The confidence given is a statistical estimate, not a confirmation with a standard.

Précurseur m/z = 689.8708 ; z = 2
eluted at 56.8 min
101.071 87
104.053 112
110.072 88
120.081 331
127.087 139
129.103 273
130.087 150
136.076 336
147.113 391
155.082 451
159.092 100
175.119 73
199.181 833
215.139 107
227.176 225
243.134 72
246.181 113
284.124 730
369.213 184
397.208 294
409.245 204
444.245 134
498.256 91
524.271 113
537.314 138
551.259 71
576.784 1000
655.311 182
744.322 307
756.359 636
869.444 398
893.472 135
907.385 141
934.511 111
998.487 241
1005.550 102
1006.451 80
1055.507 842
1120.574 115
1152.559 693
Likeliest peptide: IIPGEITMDYVK (0.99)
PTMs: none
Precursor error: +4.1 ppm
Cleavages seen: 10 of 11
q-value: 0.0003
Precursor neutral mass: 1377.727 Da
Cleavage: one end was not made by the enzyme
Order not shown by the fragments: none
Peak labels:
| m/z | ion |
|---|---|
| 104.053 | imm M |
| 127.087 | int. PG-CO |
| 129.103 | y1-H2O |
| 130.087 | y1-NH3 |
| 136.076 | imm Y |
| 147.113 | y1 |
| 155.082 | int. PG |
| 199.181 | a2 |
| 215.139 | int. IT |
| 227.176 | b2 |
| 243.134 | int. EI |
| 246.181 | y2 |
| 284.124 | int. PGE |
| 397.208 | int. IPGE |
| 409.245 | y3 |
| 498.256 | int. PGEIT |
| 524.271 | y4 |
| 576.784 | y10(2+) |
| 655.311 | y5 |
| 756.359 | y6 |
| 869.444 | y7 |
| 998.487 | y8 |
| 1055.507 | y9 |
| 1152.559 | y10 |

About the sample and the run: Derived from Actinia fragacea. Sample details: extract: SDT buffer protein extract, trypsin digest. Cleaved with trypsin. MS instrument: Q Exactive HF | fragmentation: HCD.